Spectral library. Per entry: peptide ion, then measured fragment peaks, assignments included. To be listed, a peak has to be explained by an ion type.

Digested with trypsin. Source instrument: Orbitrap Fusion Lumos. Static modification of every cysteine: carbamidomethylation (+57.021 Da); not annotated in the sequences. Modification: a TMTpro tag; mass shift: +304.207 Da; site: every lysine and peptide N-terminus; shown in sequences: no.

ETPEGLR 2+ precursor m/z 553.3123
175.119	59	y1
305.212	29	tag ion
345.224	100	y3
434.257	44	b1
535.304	60	b2
544.308	11	precursor-H2O²⁺
571.319	39	y5
672.366	63	y6
761.393	33	b4
818.420	66	b5
Reliability: 0.95

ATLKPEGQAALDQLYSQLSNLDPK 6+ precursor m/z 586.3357
136.076	8	immonium Y
199.107	2	int. PE-CO
202.082	3	int. SN
216.098	4	int. SQ
227.103	5	int. PE
244.092	4	int. DQ
274.690	31	y2²⁺
284.124	4	int. PEG
305.214	9	tag ion
315.166	2	int. LSN
329.182	3	int. SQL
357.176	4	int. LDQ
361.151	2	int. YSQ-H2O
376.252	3	b1
379.161	2	int. YSQ
412.183	9	int. PEGQ
430.193	2	int. SNLD
451.320	23	y1
459.288	4	b2-H2O
477.299	9	b2
483.219	4	int. PEGQA
511.846	100	b4²⁺
548.373	57	y2
554.258	3	int. PEGQAA
590.383	3	b3
624.894	9	b6²⁺
653.403	5	b7²⁺
663.398	6	y3
717.434	13	b8²⁺
752.952	10	b9²⁺
779.957	2	b10-NH3²⁺
788.471	14	b10²⁺
845.010	3	b11²⁺
902.527	6	b12²⁺
966.556	6	b13²⁺
977.564	1	y6
Reliability: 0.99